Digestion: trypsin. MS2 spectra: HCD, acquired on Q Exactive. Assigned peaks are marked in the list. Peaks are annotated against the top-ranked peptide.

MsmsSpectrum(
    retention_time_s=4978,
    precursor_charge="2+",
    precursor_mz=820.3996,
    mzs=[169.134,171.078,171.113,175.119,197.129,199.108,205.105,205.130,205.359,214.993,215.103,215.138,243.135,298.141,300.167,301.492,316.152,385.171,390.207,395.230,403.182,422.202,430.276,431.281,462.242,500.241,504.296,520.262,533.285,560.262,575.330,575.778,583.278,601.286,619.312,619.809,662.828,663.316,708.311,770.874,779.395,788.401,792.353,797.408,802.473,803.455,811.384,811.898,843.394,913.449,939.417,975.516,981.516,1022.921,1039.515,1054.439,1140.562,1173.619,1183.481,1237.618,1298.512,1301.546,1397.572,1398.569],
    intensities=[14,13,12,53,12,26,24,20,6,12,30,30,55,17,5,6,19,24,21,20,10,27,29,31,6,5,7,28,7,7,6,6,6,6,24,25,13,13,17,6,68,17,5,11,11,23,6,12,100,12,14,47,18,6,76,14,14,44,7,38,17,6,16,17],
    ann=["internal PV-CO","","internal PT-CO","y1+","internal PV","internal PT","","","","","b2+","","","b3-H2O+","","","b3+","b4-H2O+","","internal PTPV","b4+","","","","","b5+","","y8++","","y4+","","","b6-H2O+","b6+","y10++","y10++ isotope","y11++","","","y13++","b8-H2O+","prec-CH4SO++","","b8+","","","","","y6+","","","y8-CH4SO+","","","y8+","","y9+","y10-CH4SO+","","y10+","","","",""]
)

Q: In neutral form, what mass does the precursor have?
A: M = (m/z − 1.00728) × 2 = 1638.785 Da.

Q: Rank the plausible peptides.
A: VDTSPTPVPWHTM(+15.99)R (confident)
Likely also present: IEVDEDFEEDNSAK (2+), giving 243.135 is b2+, 1054.439 is y9+, 1183.481 is y10+, 1298.512 is y11+, 1397.572 is y12+